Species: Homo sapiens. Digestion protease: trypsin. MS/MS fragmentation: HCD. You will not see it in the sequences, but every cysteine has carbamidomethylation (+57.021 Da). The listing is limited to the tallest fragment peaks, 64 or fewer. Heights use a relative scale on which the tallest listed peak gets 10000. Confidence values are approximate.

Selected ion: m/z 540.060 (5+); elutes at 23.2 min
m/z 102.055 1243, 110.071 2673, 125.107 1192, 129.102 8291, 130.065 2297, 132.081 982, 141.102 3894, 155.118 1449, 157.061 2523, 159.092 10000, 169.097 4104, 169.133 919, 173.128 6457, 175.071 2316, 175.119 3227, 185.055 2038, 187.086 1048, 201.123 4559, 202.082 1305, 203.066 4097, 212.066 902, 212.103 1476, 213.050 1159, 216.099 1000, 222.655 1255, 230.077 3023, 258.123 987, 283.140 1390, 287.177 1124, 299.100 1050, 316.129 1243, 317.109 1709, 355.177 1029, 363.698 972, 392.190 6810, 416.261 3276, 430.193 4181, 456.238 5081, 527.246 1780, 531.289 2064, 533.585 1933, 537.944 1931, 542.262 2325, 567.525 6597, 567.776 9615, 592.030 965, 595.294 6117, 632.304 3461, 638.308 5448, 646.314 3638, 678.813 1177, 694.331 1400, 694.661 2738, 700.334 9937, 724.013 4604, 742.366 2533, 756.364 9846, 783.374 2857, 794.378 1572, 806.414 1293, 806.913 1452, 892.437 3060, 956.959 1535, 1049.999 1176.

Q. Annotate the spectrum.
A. y1+ = 175.12 | y3+ = 416.26 | y4+ = 531.29 | y5+ = 646.31 | y6+ = 783.37 | y6++ = 392.19 | y7++ = 456.24 | y9++ = 542.26 | y13++ = 742.37 | y14++ = 806.41 | y14+++ = 537.94 | y16++ = 892.44 | y16+++ = 595.29 | y17++ = 956.96 | y17+++ = 638.31 | y18++ = 1050.00 | y18+++ = 700.33 | y19+++ = 724.01 | y20+++ = 756.36 | y21+++ = 794.38 | b2+ = 201.12 | b4+ = 430.19 | b5+ = 527.25 | a2+ = 173.13 | internal PA-CO = 141.10 | internal PA = 169.10 | internal SD-CO = 175.07 | internal SD-H2O = 185.06 | internal DN-CO = 202.08 | internal SD = 203.07 | internal NP = 212.10 | internal NT = 216.10 | internal DN = 230.08 | internal AW = 258.12 | internal NPA = 283.14 | internal SDN-H2O = 299.10 | internal WE = 316.13 | internal SDN = 317.11 | internal PAW = 355.18 | imm E = 102.06 | imm H = 110.07 | imm W = 159.09 | y14++ iso1 = 806.91

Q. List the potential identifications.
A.
1) LSDNPAWEGDKGNTKGDKHDDLQR - 99%